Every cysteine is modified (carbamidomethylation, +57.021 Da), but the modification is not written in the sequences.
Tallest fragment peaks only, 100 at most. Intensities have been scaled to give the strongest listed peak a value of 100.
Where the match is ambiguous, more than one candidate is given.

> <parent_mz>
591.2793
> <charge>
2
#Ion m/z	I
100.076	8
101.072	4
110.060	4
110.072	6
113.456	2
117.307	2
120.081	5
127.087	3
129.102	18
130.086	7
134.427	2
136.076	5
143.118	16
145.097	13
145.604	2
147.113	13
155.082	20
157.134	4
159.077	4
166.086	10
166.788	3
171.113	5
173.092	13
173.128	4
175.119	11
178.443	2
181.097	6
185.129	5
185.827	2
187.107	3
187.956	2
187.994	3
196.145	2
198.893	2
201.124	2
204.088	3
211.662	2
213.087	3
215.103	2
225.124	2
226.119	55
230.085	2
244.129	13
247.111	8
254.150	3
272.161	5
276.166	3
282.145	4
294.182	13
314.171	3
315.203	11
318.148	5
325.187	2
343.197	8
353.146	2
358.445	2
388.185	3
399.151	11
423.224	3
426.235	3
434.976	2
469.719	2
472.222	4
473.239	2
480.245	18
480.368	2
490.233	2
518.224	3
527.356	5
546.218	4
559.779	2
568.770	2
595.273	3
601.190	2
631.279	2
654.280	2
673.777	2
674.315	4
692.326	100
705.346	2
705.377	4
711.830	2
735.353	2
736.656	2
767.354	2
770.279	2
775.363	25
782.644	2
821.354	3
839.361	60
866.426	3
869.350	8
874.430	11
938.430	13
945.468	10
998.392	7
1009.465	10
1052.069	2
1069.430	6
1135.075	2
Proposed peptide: ATAVM[Oxidation]PDGQ[Deamidated]FK
Assignment confidence: 99%
Chemical formula: C51H80N12O18S
Precursor error: +0.5 ppm
Share of listed intensity explained: 72%
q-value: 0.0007
From protein: Peroxiredoxin-1 (PRDX1, Q06830)
Position in protein: 17-27
Precursor neutral mass: 1180.544 Da
Ions assigned: 120.081 is imm. F, 129.102 is y1-H2O, 130.086 is y1-NH3, 143.118 is internal-AV-CO, 145.097 is a2, 147.113 is y1, 155.082 is b2-H2O, 171.113 is internal-AV, 173.092 is b2, 213.087 is internal-PD, 226.119 is b3-H2O, 244.129 is b3, 247.111 is internal-VM[Oxidation], 254.150 is internal-TAV-H2O, 272.161 is internal-TAV, 294.182 is y2, 315.203 is a4, 318.148 is internal-AVM[Oxidation], 325.187 is b4-H2O, 343.197 is b4, 399.151 is internal-PDGQ[Deamidated], 423.224 is y3, 426.235 is b5-CH4SO, 469.719 is y8^2, 472.222 is b5-H2O, 480.245 is y4, 490.233 is b5, 546.218 is internal-PDGQ[Deamidated]F, 595.273 is y5, 674.315 is y6-H2O, 692.326 is y6, 775.363 is y7-CH4SO, 821.354 is y7-H2O, 839.361 is y7, 874.430 is y8-CH4SO, 938.430 is y8, 945.468 is y9-CH4SO, 1009.465 is y9

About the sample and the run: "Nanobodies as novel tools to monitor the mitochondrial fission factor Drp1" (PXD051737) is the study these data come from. The biological material was derived from Homo sapiens. The sample: strain: HEK293; material: cell lysate pull-down (bound fraction); extract: nanotrap immunoprecipitation. Digestion protease: trypsin. Spectrometer: Q Exactive HF. Charge deconvolution was applied to those fragments whose charge was readable.